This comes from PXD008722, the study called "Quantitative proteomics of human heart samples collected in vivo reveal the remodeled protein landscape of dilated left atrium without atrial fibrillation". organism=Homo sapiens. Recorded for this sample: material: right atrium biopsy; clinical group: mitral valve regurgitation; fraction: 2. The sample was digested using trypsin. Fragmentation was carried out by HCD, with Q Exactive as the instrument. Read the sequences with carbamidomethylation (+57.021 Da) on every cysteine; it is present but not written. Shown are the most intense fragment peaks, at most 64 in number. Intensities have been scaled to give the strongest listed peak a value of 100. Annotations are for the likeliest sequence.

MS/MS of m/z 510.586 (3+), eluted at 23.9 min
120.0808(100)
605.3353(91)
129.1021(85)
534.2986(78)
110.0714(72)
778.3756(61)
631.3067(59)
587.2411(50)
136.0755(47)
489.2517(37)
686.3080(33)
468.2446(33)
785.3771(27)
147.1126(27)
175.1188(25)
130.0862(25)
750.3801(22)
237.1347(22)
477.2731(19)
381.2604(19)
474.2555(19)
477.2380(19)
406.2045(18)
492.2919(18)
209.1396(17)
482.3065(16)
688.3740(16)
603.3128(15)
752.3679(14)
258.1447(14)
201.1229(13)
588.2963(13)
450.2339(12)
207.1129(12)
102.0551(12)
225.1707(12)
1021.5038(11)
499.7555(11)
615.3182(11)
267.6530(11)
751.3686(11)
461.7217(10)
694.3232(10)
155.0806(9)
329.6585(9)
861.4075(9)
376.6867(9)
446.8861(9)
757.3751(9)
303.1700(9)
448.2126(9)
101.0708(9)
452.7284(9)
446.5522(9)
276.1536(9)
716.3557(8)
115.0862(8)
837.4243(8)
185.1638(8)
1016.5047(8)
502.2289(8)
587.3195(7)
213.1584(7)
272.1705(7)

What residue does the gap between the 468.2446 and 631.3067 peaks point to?
The residue matching the gap of 163.0621 is tyrosine (Y), residue mass 163.0633.

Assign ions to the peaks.
147.1126 is y1+ +K | 477.2731 is y4+ +SSR | 534.2986 is y5+ +G | 267.6530 is y5++ | 605.3353 is y6+ +A | 303.1700 is y6++ | 752.3679 is y7+ +M(ox) | 376.6867 is y7++ | 588.2963 is y10++ +IYF | 468.2446 is b4+ | 631.3067 is b5+ +Y | 778.3756 is b6+ +F | 129.1021 is y1-H2O+ | 130.0862 is y1-NH3+ | 587.3195 is y6-H2O+ | 688.3740 is y7-CH4SO+ | 450.2339 is b4-H2O+ | 861.4075 is b7-CH4SO+ | 603.3128 is a5+ | 750.3801 is a6+ | 489.2517 is precursor-CH4SO+++ | 101.0708 is imm. Q | 120.0808 is imm. F | 136.0755 is imm. Y

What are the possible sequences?
(pyro)-QDKIYFM(ox)AGSSRK, 99%

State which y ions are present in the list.
y1, y4, y5, y6, y7 and y10.

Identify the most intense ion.
What appears at m/z 120.0808 is imm. F, namely the immonium ion of phenylalanine.